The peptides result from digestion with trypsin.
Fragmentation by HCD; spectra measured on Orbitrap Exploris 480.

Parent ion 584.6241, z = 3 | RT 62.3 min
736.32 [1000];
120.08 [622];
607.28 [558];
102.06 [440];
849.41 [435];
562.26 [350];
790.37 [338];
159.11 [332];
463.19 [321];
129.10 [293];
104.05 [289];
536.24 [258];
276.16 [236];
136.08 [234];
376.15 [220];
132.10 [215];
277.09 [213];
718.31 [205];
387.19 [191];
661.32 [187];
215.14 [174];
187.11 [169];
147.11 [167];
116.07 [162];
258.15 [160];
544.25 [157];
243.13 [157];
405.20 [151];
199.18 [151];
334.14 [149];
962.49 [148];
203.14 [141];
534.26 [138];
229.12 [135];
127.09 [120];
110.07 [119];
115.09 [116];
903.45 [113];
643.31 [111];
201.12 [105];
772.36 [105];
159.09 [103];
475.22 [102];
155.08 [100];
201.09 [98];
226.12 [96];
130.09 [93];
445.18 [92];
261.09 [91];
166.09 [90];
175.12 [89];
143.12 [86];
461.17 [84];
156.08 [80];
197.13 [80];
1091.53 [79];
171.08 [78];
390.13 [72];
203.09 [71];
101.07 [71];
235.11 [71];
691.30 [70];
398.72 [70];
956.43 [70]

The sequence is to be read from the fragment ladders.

From precursor m/z 584.6241 and charge 3+, the neutral mass comes to 1750.850 Da.

The y series is read from the C-terminus and starts from water plus a proton (19.018):
y1 147.11: +128.09 = K
y2 276.16: +129.05 = E
y3 405.20: +129.04 = E
y4 536.24: +131.04 = M
y5 607.28: +71.04 = A
y6 736.32: +129.04 = E
y7 849.41: +113.09 = L/I
y8 962.49: +113.08 = L/I
y9 1091.53: +129.04 = E
Subtract the last y ion from the whole peptide (MH+): 660.33 = residues left unassigned

The b series goes from the N-terminus, and its starting value is a proton (1.007):
b2 187.11: +186.10 = tentatively S + V, order unknown
b3 334.14: +147.03 = M(+15.99)
b4 463.19: +129.05 = E
b5 562.26: +99.07 = V
b6 661.32: +99.06 = V
b7 790.37: +129.05 = E
b8 903.45: +113.08 = L/I

These steps get as far as [186.10]M[+15.9949]EVVELLEAMEEK, leaving the gaps open. L = Leu or Ile.

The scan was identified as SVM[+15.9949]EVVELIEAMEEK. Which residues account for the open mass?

186.10 = SV (calculated 186.100)
Its calculated mass is 1750.837 Da, and the precursor gives 1750.850.

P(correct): 99%
Interpreted peaks:
  147.11 y1
  276.16 y2
  405.20 y3
  536.24 y4
  607.28 y5
  736.32 y6
  849.41 y7
  962.49 y8
  1091.53 y9
  187.11 b2
  334.14 b3
  463.19 b4
  562.26 b5
  661.32 b6
  790.37 b7
  903.45 b8
  129.10 y1-H2O
  130.09 y1-NH3
  258.15 y2-H2O
  387.19 y3-H2O
  718.31 y6-H2O
  445.18 b4-H2O
  544.25 b5-H2O
  643.31 b6-H2O
  772.36 b7-H2O
  159.11 a2
  534.26 a5
  201.09 internal EA
  201.12 internal EV-CO
  203.09 internal AM
  215.14 internal EL-CO
  229.12 internal EV
  243.13 internal EL
  261.09 internal ME
  277.09 internal M[+15.9949]E
  376.15 internal VM[+15.9949]E
  390.13 internal MEE
  461.17 internal EAME
  475.22 internal VM[+15.9949]EV
  102.06 immonium E
  104.05 immonium M